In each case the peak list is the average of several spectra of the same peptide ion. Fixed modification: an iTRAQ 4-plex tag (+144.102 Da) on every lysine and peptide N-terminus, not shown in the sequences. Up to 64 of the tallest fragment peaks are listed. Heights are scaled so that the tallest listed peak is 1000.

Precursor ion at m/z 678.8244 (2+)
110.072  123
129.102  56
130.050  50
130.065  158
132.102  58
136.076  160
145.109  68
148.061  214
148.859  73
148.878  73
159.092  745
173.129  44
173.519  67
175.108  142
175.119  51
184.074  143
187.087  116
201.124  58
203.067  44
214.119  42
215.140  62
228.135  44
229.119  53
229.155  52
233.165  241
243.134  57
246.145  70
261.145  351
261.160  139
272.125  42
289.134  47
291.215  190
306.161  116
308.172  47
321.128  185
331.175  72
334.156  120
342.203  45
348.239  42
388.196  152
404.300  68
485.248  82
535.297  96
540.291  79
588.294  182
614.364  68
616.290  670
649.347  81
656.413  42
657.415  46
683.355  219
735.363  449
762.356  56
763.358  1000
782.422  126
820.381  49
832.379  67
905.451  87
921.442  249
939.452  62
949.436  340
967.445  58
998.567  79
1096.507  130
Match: GEGPMFWFLE (99%)
Mods: only the fixed ones
Elemental formula: C63[13C]3H89N12[15N]O16S
Calculated monoisotopic mass: 1355.6342 Da
Explained intensity: 60%
Bond coverage: 8 of 9
Fragment annotation: {"148.061": "y1", "261.145": "y2", "331.175": "b2", "388.196": "b3", "485.248": "b4", "616.290": "b5", "763.358": "b6", "949.436": "b7", "1096.507": "b8", "130.050": "y1-H2O", "243.134": "y2-H2O", "588.294": "a5", "735.363": "a6", "921.442": "a7", "233.165": "internal-FL-CO", "261.160": "internal-FL", "306.161": "internal-FW-CO", "334.156": "internal-FW", "159.092": "W immonium", "145.109": "intact tag"}

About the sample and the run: Sampled organism(s): Plasmodium falciparum. Fragmentation was done with HCD.